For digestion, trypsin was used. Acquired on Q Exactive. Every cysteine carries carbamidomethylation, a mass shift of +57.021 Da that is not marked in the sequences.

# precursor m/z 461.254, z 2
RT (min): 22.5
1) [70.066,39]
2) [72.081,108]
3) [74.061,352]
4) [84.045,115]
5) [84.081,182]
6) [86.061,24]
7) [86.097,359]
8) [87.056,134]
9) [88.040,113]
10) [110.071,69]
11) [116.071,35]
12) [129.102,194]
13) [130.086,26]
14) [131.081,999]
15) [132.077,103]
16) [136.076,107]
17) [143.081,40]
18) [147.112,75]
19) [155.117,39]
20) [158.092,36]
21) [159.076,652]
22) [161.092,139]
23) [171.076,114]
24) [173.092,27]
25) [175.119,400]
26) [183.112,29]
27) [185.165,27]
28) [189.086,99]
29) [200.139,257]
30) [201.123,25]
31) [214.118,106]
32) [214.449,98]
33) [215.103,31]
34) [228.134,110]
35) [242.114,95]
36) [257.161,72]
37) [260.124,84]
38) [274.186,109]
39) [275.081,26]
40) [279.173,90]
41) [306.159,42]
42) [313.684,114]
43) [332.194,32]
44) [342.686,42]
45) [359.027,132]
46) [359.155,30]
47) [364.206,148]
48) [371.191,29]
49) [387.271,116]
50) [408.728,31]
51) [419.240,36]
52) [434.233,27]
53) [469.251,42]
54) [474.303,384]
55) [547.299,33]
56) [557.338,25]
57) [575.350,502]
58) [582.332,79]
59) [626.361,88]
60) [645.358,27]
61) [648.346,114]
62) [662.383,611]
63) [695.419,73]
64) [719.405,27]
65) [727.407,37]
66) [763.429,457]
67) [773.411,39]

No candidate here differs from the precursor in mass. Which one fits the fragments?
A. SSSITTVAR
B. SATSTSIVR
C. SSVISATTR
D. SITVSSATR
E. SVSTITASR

B; SATSTSIVR.

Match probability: 99%
Peaks accounted for:
mz,ion
72.081,immonium V
74.061,immonium T
86.097,immonium L/I
131.081,a2
158.092,y1-NH3
159.076,b2
161.092,int. TS-CO
171.076,int. TS-H2O
173.092,int. AT
175.119,y1
183.112,int. SI-H2O
189.086,int. TS
201.123,int. SI
242.114,b3-H2O
257.161,y2-NH3
260.124,b3
274.186,y2
279.173,y5-H2O^2
387.271,y3
408.728,y8-H2O^2
474.303,y4
557.338,y5-H2O
575.350,y5
645.358,y6-NH3
662.383,y6
763.429,y7